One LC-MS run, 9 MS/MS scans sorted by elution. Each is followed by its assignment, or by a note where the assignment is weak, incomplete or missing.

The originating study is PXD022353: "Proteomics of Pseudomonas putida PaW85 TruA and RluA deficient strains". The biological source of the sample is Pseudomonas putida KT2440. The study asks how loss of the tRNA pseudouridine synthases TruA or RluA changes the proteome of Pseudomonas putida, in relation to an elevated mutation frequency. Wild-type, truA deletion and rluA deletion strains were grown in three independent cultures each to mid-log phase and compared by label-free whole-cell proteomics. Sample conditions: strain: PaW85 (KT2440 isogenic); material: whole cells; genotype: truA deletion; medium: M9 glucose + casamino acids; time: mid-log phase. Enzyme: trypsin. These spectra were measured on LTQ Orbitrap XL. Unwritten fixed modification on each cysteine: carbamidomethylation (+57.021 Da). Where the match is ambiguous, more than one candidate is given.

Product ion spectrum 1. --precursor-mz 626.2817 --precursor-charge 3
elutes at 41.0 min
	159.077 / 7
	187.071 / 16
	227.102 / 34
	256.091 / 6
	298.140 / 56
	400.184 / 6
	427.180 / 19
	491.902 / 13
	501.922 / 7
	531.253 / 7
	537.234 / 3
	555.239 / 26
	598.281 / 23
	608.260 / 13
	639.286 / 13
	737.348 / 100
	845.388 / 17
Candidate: GESEPVTDNETEEGRAR via the M+1 peak (high)
Intensity explained: 55%
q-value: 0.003
Protein: OmpA family protein (PP_1122, Q88NT2)
Order not fixed by the main ion series: G1-E2, S3-E4, P5-V6, T7-D8, N9-R17
Identified fragments:
a_2: 159.077
b_2: 187.071
int. EP: 227.102
b_3-18: 256.091
y_9^2: 531.253
y_11^2: 639.286
y_13^2: 737.348
y_15^2: 845.388

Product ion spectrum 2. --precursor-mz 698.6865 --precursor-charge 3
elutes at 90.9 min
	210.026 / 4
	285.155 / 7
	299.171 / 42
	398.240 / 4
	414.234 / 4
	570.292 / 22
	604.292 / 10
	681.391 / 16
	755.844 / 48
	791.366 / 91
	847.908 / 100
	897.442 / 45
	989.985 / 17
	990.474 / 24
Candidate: IGQVLASTDEQQRAEQYR via the M+2 peak (high)
Intensity explained: 84%
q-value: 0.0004
Protein: Nickel ABC transporter periplasmic binding protein (nikA, Q88HL4)
Order not fixed by the main ion series: G2-Q3, S7-D9, E10-R18
Identified fragments:
int. GQV: 285.155
b_3: 299.171
b_4: 398.240
y_9^2: 604.292
y_12^2: 755.844
y_13^2: 791.366
y_14^2: 847.908
y_15^2: 897.442
y_17^2: 989.985

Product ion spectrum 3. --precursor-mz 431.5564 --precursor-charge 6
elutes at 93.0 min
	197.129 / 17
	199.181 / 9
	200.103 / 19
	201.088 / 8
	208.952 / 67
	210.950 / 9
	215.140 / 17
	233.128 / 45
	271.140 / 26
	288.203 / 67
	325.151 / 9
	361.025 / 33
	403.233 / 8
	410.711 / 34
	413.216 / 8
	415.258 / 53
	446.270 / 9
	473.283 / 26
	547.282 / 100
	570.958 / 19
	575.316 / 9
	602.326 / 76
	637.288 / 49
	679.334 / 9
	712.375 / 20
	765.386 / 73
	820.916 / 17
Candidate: AQAAAFAEIAPGKHWNHAHEATVR via the M+1 peak (high)
Intensity explained: 27%
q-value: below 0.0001
Protein: Xaa-Pro aminopeptidase (pepP, Q88CI1)
Order not fixed by the main ion series: A1-Q2, F6-I9, P11-K13, H14-A18, A21-R24
Identified fragments:
b_2: 200.103
b_3: 271.140
b_4-17: 325.151
b_5: 413.216
y_4: 446.270
y_14^3: 547.282
y_15^3: 570.958
y_5: 575.316
y_11^2: 679.334
y_6: 712.375

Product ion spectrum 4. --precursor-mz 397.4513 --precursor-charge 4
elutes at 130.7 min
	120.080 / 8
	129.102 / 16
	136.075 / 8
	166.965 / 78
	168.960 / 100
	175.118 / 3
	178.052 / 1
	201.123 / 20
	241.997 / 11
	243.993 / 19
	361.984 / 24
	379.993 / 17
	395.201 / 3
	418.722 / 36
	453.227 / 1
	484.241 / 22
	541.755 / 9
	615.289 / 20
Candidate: DIKFDMGRVEGYR via the M+1 peak (very high)
Intensity explained: 33%
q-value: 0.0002
Protein: Valine--tRNA ligase (valS, Q88P76)
Order not fixed by the main ion series: D1-I2, G7-E10, G11-Y12
Identified fragments:
imm(F): 120.080
imm(Y): 136.075
y_1: 175.118
a_2: 201.123
y_3: 395.201
y_7^2: 418.722
y_11^3: 453.227
y_8^2: 484.241
y_9^2: 541.755
y_10^2: 615.289

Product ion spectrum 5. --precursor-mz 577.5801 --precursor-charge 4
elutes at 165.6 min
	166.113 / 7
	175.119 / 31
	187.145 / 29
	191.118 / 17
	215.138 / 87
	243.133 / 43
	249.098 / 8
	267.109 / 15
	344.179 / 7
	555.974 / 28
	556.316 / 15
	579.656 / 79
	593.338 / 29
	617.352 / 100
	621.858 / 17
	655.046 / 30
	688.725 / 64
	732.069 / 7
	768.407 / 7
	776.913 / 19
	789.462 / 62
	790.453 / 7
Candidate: LETLLALAAENRVPVGQAERR via the M+1 peak (high)
Intensity explained: 71%
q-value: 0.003
Protein: 23S rRNA (guanosine-2'-O-)-methyltransferase RlmB (rlmB, Q88DE7)
Order not fixed by the main ion series: L1-E2, A8-E19
Identified fragments:
y_2^2: 166.113
y_1: 175.119
a_2: 215.138
b_2: 243.133
b_3: 344.179
y_15^3: 555.974
y_16^3: 579.656
y_17^3: 617.352
y_18^3: 655.046
y_19^3: 688.725
y_14-17^2: 768.407
y_14^2: 776.913

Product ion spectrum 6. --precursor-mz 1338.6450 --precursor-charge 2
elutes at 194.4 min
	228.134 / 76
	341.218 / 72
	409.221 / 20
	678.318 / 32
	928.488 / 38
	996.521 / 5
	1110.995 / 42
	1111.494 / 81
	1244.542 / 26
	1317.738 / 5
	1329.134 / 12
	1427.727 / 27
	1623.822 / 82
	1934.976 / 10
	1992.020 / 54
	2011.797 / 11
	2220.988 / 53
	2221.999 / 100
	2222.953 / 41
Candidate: GAVLLPIDSEHNAIFQCMPGDYAR via the M+2 peak (high)
Intensity explained: 62%
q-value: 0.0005
Protein: 1-deoxy-D-xylulose 5-phosphate reductoisomerase (dxr, Q88MH4)
Order not fixed by the main ion series: G1-V3, P6-M18, P19-D21, Y22-R24
Identified fragments:
b_3: 228.134
b_4: 341.218
y_3: 409.221
y_6: 678.318
y_19^2: 1110.995
y_19^2 isotope: 1111.494
precursor-17^2: 1329.134
y_19: 2220.988
y_19 isotope: 2221.999

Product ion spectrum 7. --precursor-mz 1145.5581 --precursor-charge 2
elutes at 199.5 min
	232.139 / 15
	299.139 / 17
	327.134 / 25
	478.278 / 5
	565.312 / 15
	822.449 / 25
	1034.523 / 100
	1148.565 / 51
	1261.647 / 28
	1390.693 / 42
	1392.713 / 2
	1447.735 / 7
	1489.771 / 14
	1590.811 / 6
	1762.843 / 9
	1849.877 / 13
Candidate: YYLSGDTVELNPDGSISFVGR via the M+1 peak (very high)
Intensity explained: 97%
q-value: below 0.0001
Protein: Acyl-CoA synthetase (PP_2213, Q88KS6)
Order not fixed by the main ion series: G5-D6, P12-D13, G14-I16, F18-V19, G20-R21
Identified fragments:
y_2: 232.139
a_2: 299.139
b_2: 327.134
y_4: 478.278
y_5: 565.312
y_8: 822.449
y_10: 1034.523
y_11: 1148.565
y_12: 1261.647
y_13: 1390.693
y_14: 1489.771
y_15: 1590.811
y_17: 1762.843
y_18: 1849.877

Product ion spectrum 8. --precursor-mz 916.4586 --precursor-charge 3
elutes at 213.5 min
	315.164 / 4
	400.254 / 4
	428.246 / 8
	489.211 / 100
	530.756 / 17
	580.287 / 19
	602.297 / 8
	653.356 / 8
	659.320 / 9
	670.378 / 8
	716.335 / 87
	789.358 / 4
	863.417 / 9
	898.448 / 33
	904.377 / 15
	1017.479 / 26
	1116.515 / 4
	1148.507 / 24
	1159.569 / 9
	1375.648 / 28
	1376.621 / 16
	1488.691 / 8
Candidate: VPPHSIEAEQAVLGGLMLDNNAWER via the M+1 peak (high)
Intensity explained: 28%
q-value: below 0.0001
Protein: Replicative DNA helicase (dnaB, Q88DF2)
Order not fixed by the main ion series: V1-A11, V12-L13, G14-L16, N20-R25
Identified fragments:
b_11^2: 580.287
y_6: 789.358
y_7: 904.377
y_8: 1017.479
y_9: 1148.507
b_11: 1159.569
y_12: 1375.648

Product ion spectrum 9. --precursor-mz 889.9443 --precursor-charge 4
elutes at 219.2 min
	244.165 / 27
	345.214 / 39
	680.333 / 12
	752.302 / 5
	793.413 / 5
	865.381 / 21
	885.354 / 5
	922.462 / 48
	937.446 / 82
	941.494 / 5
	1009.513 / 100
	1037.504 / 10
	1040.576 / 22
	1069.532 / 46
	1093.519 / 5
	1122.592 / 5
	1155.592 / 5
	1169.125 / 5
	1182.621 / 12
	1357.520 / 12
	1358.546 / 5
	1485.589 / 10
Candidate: LTDAVRDGLVDQAQSLPDTDWHIPQLYDFAR via the M+1 peak (low)
Identified fragments:
int. PDTDWH: 752.302
y_15^2: 937.446
b_9: 941.494
y_8: 1009.513
y_17^2: 1037.504
b_10: 1040.576
y_9: 1122.592
b_11: 1155.592